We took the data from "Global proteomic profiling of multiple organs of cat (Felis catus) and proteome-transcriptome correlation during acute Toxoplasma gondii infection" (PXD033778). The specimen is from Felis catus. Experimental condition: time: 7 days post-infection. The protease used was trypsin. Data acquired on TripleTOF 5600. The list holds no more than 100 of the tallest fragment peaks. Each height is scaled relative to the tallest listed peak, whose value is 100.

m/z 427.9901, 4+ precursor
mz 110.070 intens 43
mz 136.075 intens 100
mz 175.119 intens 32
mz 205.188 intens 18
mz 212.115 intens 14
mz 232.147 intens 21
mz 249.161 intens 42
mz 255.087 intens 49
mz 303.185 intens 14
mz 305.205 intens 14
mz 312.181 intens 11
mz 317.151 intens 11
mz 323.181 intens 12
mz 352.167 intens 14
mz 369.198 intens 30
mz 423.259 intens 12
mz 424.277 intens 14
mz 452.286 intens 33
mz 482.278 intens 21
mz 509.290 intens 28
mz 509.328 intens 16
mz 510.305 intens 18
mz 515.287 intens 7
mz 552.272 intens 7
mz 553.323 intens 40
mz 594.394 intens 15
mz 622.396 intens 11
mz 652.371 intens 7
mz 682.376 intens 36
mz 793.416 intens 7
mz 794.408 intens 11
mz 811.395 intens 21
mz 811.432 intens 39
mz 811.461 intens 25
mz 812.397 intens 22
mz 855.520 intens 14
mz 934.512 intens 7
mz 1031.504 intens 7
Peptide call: [iTRAQ8plex]-FGLYIEEALHGR (near certain, 99%)
Protein: glucuronosyltransferase (UGT3A2, A0ABI7Y1P7); Location: 91-102; Observed mass: 1707.931 Da; Order taken from the database: G2-L3, Y4-I5, H10-G11
Ions assigned: 110.070 (Imm-H) | 136.075 (Imm-Y) | 175.119 (y1+) | 352.167 (y3-NH3+) | 369.198 (y3+) | 452.286 (b1+) | 482.278 (y4+) | 553.323 (y5+) | 594.394 (a3+) | 622.396 (b3+) | 682.376 (y6+) | 811.395 (y7+) | 812.397 (y7+ iso1)